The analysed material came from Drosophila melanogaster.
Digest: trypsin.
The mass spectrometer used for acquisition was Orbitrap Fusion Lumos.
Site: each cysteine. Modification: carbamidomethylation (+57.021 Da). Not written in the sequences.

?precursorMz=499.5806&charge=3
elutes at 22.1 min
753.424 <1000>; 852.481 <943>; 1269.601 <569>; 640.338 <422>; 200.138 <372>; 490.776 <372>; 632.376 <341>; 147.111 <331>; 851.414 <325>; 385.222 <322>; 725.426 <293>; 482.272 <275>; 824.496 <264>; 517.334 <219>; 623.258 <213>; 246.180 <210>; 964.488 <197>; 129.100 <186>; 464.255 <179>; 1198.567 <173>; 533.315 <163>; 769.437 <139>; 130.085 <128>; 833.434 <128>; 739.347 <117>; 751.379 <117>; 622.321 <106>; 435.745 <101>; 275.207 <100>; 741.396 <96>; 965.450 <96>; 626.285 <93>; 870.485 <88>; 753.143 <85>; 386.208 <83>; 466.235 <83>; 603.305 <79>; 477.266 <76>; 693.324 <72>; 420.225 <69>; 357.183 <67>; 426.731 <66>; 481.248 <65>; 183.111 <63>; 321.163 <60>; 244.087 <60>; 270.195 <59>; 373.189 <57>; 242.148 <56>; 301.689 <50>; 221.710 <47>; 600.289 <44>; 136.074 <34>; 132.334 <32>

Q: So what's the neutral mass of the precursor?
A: In daltons, 1495.720, from (m/z − 1.00728) × 3.

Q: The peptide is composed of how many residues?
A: Peptide length = 14 residues.

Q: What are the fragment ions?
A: 147.11 = y1, 275.21 = y2, 477.27 = y4, 851.41 = y8, 964.49 = y9, 1198.57 = y11, 1269.60 = y12, 386.21 = b4, 130.09 = y1-NH3, 200.14 = a2

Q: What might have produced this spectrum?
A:
* NIASM[Oxidation]LGTSESDKK (99%)
Likely interfering peptide: AGTHVLCIK, charge 2, m/z 499.78; its peaks: 420.23 = y3, 533.32 = y4, 632.38 = y5, 769.44 = y6, 870.49 = y7